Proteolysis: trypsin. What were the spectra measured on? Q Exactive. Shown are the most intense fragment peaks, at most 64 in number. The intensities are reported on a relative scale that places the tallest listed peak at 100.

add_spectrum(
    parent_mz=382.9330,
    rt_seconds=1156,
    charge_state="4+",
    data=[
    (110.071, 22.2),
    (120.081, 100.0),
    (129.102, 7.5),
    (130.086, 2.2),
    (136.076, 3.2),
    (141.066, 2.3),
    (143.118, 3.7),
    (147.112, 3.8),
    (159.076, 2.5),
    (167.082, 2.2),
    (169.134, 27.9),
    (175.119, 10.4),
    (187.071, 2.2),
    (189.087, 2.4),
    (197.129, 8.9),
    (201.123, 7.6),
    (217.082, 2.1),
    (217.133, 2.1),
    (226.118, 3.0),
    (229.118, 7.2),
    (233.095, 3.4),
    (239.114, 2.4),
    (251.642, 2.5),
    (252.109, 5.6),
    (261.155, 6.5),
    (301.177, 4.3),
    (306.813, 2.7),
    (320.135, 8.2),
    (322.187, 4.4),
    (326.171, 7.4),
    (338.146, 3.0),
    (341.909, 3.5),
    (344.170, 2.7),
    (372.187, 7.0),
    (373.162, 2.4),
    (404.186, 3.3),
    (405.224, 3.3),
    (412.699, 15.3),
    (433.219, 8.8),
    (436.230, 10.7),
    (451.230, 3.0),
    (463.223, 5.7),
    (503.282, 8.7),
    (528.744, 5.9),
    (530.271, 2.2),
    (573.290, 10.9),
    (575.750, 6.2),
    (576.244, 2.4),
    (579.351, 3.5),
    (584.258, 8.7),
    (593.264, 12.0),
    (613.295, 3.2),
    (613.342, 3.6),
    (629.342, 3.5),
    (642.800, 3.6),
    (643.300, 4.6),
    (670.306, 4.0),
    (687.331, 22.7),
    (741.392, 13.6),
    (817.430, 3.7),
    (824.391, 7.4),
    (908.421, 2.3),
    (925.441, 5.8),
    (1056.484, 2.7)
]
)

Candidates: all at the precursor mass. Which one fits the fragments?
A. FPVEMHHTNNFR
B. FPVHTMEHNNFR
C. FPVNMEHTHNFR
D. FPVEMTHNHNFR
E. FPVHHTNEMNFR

The answer is FPVEMTHNHNFR, option D. b and y ions that find a matching peak: 9 for A, 7 for B, 6 for C, 14 for D and 5 for E.

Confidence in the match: 0.99
Assignments:
H immonium: 110.07
F immonium: 120.08
int. PV-CO: 169.13
y1: 175.12
int. PV: 197.13
int. VE-CO: 201.12
a2: 217.13
int. VE: 229.12
int. MT: 233.10
int. TH: 239.11
int. HN: 252.11
y2: 322.19
int. PVE: 326.17
y5 2+: 344.17
y6-NH3 2+: 404.19
y6 2+: 412.70
y3: 436.23
y7 2+: 463.22
y8 2+: 528.74
y4: 573.29
y9-H2O 2+: 584.26
y9 2+: 593.26
y10 2+: 642.80
y10 2+ 13C: 643.30
y5-NH3: 670.31
y5: 687.33
y6: 824.39
y7-NH3: 908.42
y7: 925.44
y8: 1056.48